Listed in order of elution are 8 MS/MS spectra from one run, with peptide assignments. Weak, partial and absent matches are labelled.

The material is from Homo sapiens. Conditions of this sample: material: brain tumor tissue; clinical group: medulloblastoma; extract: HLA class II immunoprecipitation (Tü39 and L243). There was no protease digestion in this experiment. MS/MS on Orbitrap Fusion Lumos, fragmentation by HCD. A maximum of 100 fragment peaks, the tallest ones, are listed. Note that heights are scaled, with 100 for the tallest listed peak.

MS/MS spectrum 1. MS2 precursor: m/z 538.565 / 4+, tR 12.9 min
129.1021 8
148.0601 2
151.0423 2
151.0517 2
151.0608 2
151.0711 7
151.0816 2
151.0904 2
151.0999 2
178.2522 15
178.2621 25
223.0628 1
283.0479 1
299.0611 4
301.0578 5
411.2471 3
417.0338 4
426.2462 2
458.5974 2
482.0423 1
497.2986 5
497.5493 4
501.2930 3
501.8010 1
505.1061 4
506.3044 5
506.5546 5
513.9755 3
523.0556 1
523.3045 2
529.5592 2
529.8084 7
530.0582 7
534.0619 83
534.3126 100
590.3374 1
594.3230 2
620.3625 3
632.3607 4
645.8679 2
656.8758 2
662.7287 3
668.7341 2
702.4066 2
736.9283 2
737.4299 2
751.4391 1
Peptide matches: {"EPKKEVKKETPPKEVKKE": 0.60, "something unlisted": 0.40}
Assigned peaks:
534.3126: precursor-NH3++++
534.0619: precursor-H2O++++
506.5546: y17++++ isotope
506.3044: y17++++
632.3607: y5
411.2471: b7-H2O++
513.9755: y13+++
656.8758: y11++
668.7341: b17+++
594.3230: b5-H2O
148.0601: y1
590.3374: b10-H2O++
751.4391: b13-H2O++
482.0423: y16++++

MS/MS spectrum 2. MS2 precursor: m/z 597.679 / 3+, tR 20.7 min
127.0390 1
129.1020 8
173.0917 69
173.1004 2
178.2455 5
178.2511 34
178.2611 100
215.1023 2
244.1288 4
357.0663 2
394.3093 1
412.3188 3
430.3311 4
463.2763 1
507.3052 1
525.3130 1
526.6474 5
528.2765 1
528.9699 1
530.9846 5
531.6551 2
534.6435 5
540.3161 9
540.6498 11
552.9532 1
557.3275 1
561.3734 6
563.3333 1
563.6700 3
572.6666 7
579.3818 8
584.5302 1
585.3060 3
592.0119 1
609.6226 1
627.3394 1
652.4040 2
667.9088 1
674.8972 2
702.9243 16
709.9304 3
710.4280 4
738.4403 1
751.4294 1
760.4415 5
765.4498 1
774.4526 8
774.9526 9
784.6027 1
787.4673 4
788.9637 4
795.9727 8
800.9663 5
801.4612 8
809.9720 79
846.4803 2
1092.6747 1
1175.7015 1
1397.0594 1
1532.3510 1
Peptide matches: {"VDTKLKRLHKAQEAPG": 0.90}
Order taken from the database: K4-L5, K6-Q12, P15-G16
Assigned peaks:
809.9720: b14++
173.0917: y2
774.9526: b13++ isotope
801.4612: b14-NH3++
774.4526: b13++
800.9663: b14-H2O++
788.9637: y14++
710.4280: b12++ isotope
244.1288: y3
709.9304: b12++
846.4803: y15++
215.1023: b2
765.4498: b13-H2O++
557.3275: b5
738.4403: y13++

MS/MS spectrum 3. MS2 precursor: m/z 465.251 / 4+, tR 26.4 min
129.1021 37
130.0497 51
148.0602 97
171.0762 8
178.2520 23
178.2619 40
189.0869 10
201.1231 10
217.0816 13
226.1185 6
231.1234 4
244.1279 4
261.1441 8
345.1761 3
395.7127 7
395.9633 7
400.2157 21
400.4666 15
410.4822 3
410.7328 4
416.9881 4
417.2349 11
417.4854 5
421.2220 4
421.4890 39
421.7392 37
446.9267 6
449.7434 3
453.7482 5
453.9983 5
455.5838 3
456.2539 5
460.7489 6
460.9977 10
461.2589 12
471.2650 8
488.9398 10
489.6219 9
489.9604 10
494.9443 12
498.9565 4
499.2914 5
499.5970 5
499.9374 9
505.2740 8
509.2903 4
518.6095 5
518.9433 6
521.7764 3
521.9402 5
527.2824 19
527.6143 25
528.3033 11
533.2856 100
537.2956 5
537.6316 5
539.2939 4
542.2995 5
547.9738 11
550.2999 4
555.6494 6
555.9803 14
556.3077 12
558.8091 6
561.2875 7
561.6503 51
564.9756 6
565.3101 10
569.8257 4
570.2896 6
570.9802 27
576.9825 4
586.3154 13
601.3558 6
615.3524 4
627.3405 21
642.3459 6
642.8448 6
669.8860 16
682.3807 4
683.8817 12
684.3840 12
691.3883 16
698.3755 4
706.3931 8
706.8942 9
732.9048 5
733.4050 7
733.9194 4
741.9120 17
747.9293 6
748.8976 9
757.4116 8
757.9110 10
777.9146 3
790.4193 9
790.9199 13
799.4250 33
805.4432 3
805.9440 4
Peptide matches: {"TDKHFREKLQKADIE": 0.99}
Order taken from the database: H4-R6, E7-K8, L9-Q10
Assigned peaks:
533.2856: b13+++
148.0602: y1
130.0497: y1-H2O
799.4250: b13++
570.9802: b14+++
400.2157: y7-NH3++
741.9120: b12++
790.9199: b13-H2O++ isotope
217.0816: b2
586.3154: y14+++
494.9443: b12+++
547.9738: y13+++
189.0869: a2
757.9110: y12++ isotope
460.9977: precursor-NH3++++
790.4193: b13-H2O++
748.8976: y12-NH3++
706.8942: b11++ isotope
757.4116: y12++
706.3931: b11++
471.2650: b11+++
505.2740: y12+++
261.1441: y2
733.4050: b12-NH3++
642.8448: b10++ isotope
642.3459: b10++
460.7489: precursor-H2O++++
732.9048: b12-H2O++
537.2956: y9++
244.1279: int DK
345.1761: b3
521.7764: b8++

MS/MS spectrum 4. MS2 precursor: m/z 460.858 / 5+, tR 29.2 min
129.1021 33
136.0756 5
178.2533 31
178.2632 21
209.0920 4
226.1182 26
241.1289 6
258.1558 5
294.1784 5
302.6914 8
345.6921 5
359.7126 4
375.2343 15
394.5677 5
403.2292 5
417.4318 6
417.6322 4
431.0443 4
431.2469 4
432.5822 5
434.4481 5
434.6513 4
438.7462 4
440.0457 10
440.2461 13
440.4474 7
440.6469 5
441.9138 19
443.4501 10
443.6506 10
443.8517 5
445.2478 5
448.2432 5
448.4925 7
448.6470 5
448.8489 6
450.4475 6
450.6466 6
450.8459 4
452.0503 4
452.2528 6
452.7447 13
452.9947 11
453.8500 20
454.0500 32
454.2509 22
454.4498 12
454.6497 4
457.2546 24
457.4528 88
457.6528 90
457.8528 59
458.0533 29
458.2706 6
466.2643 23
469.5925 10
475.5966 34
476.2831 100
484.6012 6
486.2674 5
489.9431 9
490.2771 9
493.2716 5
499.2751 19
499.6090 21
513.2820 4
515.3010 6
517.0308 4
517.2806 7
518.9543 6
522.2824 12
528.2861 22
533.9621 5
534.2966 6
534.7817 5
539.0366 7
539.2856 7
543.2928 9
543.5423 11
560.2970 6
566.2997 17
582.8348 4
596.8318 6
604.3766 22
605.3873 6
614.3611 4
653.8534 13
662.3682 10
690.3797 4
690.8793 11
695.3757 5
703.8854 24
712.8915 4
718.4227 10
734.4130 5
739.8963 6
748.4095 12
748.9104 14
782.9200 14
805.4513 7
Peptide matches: {"LTYRRRLSYNTASNKTRLS": 0.90}
Order taken from the database: L1-N10, R17-S19
Assigned peaks:
476.2831: y4
457.6528: precursor-NH3^5 isotope
457.4528: precursor-NH3^5
457.8528: precursor-NH3^5 2nd isotope
475.5966: b11+++
458.0533: precursor-NH3^5 3rd isotope
703.8854: b11-H2O++
457.2546: precursor-H2O^5
528.2861: b13+++
604.3766: y5
499.6090: b12+++ isotope
499.2751: b12+++
441.9138: b10+++
566.2997: b14+++
375.2343: y3
782.9200: b13-H2O++
748.9104: b12++ isotope
653.8534: b10-NH3++
748.4095: b12++
718.4227: y6
662.3682: b10++
302.6914: y5++
805.4513: y7
517.2806: b4-NH3
739.8963: b12-NH3++
515.3010: b8-NH3++
596.8318: b9-NH3++
458.2706: y4-H2O
136.0756: imm Y
403.2292: y7++
294.1784: y5-NH3++
438.7462: y8++
359.7126: y6++
712.8915: b11++

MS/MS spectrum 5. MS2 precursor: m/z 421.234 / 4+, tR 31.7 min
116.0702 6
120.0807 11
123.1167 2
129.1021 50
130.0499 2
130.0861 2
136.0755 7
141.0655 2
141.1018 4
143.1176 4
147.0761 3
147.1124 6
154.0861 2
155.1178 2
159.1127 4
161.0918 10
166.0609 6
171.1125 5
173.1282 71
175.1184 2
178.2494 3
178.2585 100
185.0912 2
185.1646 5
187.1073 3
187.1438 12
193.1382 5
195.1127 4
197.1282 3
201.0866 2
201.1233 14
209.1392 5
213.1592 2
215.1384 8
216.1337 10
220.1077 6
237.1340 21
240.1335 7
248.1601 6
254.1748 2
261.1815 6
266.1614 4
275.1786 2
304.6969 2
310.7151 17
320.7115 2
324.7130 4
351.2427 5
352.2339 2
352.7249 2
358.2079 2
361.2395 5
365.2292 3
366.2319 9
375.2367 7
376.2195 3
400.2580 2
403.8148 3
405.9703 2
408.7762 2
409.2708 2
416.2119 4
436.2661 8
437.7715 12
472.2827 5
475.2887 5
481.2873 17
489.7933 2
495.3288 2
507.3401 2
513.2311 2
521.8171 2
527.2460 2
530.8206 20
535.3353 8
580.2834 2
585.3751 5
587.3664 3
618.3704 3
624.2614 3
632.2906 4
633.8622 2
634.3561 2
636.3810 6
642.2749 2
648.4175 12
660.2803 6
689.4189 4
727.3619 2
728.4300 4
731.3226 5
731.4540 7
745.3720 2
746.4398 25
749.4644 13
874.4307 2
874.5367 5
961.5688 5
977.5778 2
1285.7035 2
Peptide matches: {"VHKAVLTIDEKGTEAA": 0.99}
Order taken from the database: V1-H2, I8-D9, E10-E14
Assigned peaks:
237.1340: b2
749.4644: b7
648.4175: b6
161.0918: y2
366.2319: b7-H2O++
535.3353: b5
436.2661: b4
731.4540: b7-H2O
375.2367: b7++
209.1392: a2
324.7130: b6++
365.2292: b3
977.5778: b9
507.3401: a5

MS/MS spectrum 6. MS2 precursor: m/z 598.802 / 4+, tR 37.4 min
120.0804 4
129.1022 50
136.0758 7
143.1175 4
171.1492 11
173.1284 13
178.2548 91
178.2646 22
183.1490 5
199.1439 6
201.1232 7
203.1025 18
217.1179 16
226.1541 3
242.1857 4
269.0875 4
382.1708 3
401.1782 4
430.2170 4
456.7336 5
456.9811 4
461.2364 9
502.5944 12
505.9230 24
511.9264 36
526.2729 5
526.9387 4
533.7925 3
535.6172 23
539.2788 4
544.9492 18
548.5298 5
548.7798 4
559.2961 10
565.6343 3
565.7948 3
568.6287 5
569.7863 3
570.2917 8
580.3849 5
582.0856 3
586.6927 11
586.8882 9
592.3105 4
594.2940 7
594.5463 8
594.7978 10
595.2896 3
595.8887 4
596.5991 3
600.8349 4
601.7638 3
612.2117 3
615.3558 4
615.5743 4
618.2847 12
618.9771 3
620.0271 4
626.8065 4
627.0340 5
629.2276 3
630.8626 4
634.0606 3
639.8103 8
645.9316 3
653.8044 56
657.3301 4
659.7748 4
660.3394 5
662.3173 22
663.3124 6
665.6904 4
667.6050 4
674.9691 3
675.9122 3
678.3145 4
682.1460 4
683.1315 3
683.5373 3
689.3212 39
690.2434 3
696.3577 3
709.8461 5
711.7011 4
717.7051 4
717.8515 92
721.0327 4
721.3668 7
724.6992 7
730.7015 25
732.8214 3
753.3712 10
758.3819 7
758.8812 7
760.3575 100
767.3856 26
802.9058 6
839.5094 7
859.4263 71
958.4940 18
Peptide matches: {"DREQRESYELKVVAADRGSPS": 0.90}
Order taken from the database: D1-E3, Q4-E6, S7-L10, D16-S19, P20-S21
Assigned peaks:
760.3575: y8
717.8515: b11++
859.4263: y9
653.8044: b10++
689.3212: y7
511.9264: b12+++
767.3856: b12++
730.7015: b19+++
958.4940: y10
544.9492: b13+++
203.1025: y2
618.2847: y6
171.1492: int VV-CO
594.7978: precursor-NH3++++ isotope
594.5463: precursor-NH3++++
594.2940: precursor-H2O++++
136.0758: imm Y
758.8812: b12-H2O++ isotope
758.3819: b12-H2O++
199.1439: int VV
568.6287: b14+++
401.1782: b3
430.2170: y9++
242.1857: int LK
526.9387: y15+++
592.3105: b15+++

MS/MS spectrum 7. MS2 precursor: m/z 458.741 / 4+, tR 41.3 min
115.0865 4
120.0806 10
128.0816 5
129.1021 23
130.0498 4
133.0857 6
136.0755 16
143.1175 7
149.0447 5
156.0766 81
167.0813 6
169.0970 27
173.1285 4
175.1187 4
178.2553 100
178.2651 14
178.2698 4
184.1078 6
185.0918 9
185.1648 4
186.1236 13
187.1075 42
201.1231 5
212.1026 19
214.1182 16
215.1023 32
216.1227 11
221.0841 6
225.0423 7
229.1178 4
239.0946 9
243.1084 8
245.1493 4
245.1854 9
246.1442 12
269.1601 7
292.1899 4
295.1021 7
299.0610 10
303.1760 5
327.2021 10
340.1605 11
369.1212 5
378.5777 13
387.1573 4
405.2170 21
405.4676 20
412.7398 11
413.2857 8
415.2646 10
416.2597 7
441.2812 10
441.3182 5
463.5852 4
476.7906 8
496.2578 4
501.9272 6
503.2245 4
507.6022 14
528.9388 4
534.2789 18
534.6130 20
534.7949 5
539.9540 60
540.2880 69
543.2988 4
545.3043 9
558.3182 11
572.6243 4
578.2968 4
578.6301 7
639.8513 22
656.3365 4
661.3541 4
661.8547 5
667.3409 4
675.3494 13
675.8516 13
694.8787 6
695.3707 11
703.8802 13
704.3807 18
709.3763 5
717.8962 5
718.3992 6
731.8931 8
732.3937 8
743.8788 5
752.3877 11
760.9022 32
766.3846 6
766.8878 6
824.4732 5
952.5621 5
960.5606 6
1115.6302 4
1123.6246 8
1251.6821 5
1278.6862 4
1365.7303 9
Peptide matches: {"VDPNQYYKIRSQAIH": 0.99}
Order taken from the database: I9-A13
Assigned peaks:
156.0766: y1
540.2880: y13+++ isotope
539.9540: y13+++
187.1075: a2
215.1023: b2
760.9022: y12++
639.8513: y10++
405.2170: y13++++
405.4676: y13++++ isotope
704.3807: y11++ isotope
136.0755: imm Y
507.6022: y12+++
703.8802: y11++
558.3182: y9++
340.1605: int PNQ
412.7398: y7++
695.3707: y11-NH3++
752.3877: y12-NH3++
476.7906: y8++
269.1601: y2
578.6301: y14+++ isotope
694.8787: y11-H2O++
952.5621: y8
824.4732: y7
578.2968: y14+++
1278.6862: y10
1115.6302: y9
503.2245: int PNQY

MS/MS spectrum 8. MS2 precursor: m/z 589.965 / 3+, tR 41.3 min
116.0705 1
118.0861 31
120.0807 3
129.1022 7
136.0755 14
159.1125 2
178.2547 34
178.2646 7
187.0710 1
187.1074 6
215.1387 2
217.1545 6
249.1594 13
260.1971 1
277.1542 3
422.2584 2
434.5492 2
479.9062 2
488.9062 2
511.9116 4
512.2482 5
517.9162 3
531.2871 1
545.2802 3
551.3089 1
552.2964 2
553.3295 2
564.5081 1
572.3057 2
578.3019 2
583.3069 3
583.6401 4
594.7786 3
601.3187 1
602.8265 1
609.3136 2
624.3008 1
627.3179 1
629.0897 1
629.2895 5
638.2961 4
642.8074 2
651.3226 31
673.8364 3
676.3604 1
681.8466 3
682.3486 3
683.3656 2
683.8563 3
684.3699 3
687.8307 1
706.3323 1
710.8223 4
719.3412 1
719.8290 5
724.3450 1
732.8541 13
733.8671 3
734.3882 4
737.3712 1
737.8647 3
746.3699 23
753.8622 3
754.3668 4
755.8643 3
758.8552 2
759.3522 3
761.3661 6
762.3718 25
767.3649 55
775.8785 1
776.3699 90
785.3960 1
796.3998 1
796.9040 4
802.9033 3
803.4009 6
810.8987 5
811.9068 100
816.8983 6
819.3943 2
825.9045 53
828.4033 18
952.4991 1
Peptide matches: {"LYEYARRHPDYSVV": 0.99}
Order taken from the database: L1-Y2, Y4-R6, P9-D10
Assigned peaks:
776.3699: b12++
767.3649: b12-H2O++
825.9045: b13++
651.3226: b10++
118.0861: y1
746.3699: y12++
136.0755: imm Y
249.1594: a2
732.8541: b11++
187.1074: int SV
217.1545: y2
816.8983: b13-H2O++
545.2802: b8++
682.3486: y11++ isotope
681.8466: y11++
277.1542: b2
819.3943: y13-NH3++
159.1125: int SV-CO
642.8074: b10-NH3++
737.3712: y12-H2O++
724.3450: b11-NH3++
796.3998: b6
952.4991: b7